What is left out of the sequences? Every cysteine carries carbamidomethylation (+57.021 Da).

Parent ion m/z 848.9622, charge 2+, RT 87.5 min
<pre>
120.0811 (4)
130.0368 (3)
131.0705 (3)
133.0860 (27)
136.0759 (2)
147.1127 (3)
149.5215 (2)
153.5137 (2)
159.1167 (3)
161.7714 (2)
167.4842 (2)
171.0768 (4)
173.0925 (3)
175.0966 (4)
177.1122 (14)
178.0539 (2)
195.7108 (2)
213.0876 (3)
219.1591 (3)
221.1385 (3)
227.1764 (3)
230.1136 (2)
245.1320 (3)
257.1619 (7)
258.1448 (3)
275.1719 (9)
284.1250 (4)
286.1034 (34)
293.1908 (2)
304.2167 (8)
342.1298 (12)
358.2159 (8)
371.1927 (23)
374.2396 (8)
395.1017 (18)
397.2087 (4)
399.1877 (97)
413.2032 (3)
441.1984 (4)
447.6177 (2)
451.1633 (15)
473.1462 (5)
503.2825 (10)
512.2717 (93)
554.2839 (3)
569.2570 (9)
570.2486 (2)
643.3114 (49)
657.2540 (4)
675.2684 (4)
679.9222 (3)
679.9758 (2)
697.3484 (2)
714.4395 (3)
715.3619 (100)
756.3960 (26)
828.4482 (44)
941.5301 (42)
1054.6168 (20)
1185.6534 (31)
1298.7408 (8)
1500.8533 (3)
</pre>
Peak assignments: {"y1": 147.1127, "b2": 171.0768, "internal PD": 213.0876, "internal LI": 227.1764, "internal IM": 245.1320, "y2-H2O": 257.1619, "y2-NH3": 258.1448, "y2": 275.1719, "b3": 286.1034, "internal PDE": 342.1298, "internal LIM": 358.2159, "a4": 371.1927, "y3": 374.2396, "b4": 399.1877, "internal PDEV": 441.1984, "y4": 503.2825, "b5": 512.2717, "internal PDEVQ": 569.2570, "b6": 643.3114, "y6-H2O": 697.3484, "y6": 715.3619, "b7": 756.3960, "y7": 828.4482, "y8": 941.5301, "y9": 1054.6168, "y10": 1185.6534, "y11": 1298.7408}
ID: [Formyl]-AADLIMILLPDEVQK
Match confidence: 90%
PTMs: formylation on the N-terminus
Molecular formula: C76H129N17O24S
Monoisotopic mass: 1695.9117 Da
Intensity explained: 80%
Bonds covered: 12 of 14
Neutral mass: 1695.910 Da

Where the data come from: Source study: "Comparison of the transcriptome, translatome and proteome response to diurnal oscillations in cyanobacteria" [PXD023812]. Sample: Synechocystis sp. PCC 6803 substr. GT-I. Recorded for this sample: strain: PCC 6803 substrain GT-I; material: cells; medium: BG-11; setting: turbidostat photobioreactor, artificial day-night light regime, 7% CO2. Digestion: trypsin. Instrument: Q Exactive HF, HCD.